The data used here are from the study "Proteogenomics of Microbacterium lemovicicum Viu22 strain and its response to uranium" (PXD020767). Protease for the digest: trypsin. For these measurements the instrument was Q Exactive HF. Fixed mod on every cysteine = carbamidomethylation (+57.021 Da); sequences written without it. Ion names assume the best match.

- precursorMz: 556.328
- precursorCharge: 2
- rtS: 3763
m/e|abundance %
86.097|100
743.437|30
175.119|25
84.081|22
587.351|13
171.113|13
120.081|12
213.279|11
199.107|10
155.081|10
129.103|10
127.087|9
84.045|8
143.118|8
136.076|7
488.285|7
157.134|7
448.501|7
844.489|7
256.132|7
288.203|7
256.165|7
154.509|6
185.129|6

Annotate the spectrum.
175.119 y1+ | 288.203 y2+ | 488.285 y4+ | 587.351 y5+ | 743.437 y7+ | 844.489 y8+ | 171.113 b2+ | 143.118 a2+ | 127.087 int. GP-CO | 155.081 int. GP | 199.107 int. PT | 256.132 int. GPT | 256.165 int. GVV | 84.045 E-H2O immonium | 86.097 L/I immonium

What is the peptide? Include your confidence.
- IGPTGVVAELR [99%]

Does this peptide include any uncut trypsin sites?
There are none.

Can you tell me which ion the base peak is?
The annotation at m/z 86.097 is L/I immonium, which stands for the immonium ion of leucine or isoleucine.

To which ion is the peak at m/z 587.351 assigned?
At m/z 587.351: y5+, corresponding to the last 5 residues (VAELR), charge 1+.